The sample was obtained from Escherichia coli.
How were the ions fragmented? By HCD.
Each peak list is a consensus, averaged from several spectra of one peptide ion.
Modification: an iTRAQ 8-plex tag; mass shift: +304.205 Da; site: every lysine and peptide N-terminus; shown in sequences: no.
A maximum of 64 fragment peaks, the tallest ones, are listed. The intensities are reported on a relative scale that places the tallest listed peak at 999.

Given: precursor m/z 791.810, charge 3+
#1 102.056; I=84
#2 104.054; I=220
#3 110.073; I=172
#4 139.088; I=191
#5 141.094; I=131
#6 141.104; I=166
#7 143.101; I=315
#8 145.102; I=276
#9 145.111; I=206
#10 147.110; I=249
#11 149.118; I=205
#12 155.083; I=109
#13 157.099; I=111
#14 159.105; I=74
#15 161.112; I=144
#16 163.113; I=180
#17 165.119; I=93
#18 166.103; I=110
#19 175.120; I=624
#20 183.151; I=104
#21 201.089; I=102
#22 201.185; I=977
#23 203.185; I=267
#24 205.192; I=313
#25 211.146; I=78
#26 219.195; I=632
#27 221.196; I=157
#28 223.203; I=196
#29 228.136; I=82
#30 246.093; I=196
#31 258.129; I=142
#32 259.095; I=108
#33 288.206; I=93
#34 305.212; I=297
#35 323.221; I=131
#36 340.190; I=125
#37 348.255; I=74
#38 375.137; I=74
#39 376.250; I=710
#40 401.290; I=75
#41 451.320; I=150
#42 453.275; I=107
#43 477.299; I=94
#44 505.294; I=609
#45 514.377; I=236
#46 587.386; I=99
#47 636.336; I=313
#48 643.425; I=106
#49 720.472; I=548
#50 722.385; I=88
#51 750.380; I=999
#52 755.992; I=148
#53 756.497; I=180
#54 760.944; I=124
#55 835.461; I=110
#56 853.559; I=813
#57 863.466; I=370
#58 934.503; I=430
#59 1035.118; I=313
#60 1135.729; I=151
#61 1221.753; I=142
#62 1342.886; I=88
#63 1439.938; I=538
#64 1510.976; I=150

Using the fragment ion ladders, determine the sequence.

The precursor sits at m/z 791.810 with charge 3+, so the neutral mass is 2372.408 Da.

Stepping through the y ions from the C-terminus, beginning from water plus a proton (19.018):
y1 175.120: +156.102 = R
y2 288.206: +113.086 = L/I
y3 401.290: +113.084 = L/I
y4 514.377: +113.087 = L/I
y5 643.425: +129.048 = E
y6 756.497: +113.072 = L/I
y7 853.559: +97.062 = P
y9 1342.886: +489.327 = a gap (could be G + K(+304.21), in either order)
y10 1439.938: +97.052 = P
y11 1510.976: +71.038 = A
Subtracting the last y ion from MH+: 862.44 = an unresolved gap

Here is the b series, read from the N-terminus and starting from a proton (1.007):
b1 376.250: +375.243 = A with the terminal +304.21
b2 505.294: +129.044 = E
b3 636.336: +131.042 = M
b4 750.380: +114.044 = N
b5 863.466: +113.086 = L/I
b6 934.503: +71.037 = A

Together the steps give AEMNLAP[gap 489.327]PLELLLR, with each open stretch written as its mass. L is written for L/I.

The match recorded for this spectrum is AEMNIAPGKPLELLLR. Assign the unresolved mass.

GK(+304.21) weighs 489.322, for the gap of 489.327.
Total: 2372.407 Da calculated, 2372.408 Da from the precursor.

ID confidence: near certain
Fragment annotation:
mz,ion
750.380,b4+
853.559,y7+
376.250,b1+
175.120,y1+
505.294,b2+
720.472,y10++
1439.938,y10+
934.503,b6+
863.466,b5+
1035.118,b14-NH3++
636.336,b3+
305.212,cleaved tag
514.377,y4+
104.054,immonium M
246.093,internal MN
756.497,y6+
1510.976,y11+
755.992,y11++
340.190,internal PLE
760.944,b9++
835.461,a5+
155.083,internal PG
453.275,internal PLEL
643.425,y5+
183.151,internal PL-CO
587.386,internal PGK
477.299,a2+
288.206,y2+
722.385,a4+
1342.886,y9+
102.056,immonium E
228.136,internal NI
211.146,internal PL
401.290,y3+
375.137,internal EMN
348.255,a1+